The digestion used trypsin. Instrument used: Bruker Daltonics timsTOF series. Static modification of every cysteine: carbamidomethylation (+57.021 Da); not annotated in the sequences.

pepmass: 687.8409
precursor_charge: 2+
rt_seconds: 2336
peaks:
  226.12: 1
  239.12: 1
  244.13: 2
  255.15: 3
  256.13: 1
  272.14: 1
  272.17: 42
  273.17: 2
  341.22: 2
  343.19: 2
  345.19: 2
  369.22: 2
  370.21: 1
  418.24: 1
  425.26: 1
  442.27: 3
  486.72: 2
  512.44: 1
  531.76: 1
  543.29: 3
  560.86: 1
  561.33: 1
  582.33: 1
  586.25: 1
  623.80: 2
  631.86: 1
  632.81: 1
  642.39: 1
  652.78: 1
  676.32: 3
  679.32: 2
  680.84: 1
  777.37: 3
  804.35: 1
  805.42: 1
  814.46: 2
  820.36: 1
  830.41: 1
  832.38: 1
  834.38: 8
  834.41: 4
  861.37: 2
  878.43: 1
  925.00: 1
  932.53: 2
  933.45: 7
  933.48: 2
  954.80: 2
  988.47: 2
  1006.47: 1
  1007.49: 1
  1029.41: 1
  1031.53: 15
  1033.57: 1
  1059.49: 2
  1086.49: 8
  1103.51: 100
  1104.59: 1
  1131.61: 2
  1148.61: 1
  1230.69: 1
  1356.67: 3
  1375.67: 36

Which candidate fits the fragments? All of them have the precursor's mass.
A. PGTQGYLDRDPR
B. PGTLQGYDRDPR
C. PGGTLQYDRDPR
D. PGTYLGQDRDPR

PGTLQGYDRDPR, choice B.

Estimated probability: 99%
Peak labels: y2 +PR = 272.17 | y4 +RD = 543.29 | y8 = 1006.47 | b3 +PGT = 256.13 | b4 +L = 369.22 | b8 = 832.38 | b9 +R = 988.47 | b10 +D = 1103.51 | y2-NH3 = 255.15 | y7-NH3 = 861.37 | b10-NH3 = 1086.49 | a4 = 341.22 | parent-NH3++ = 679.32 | int(TLQ) = 343.19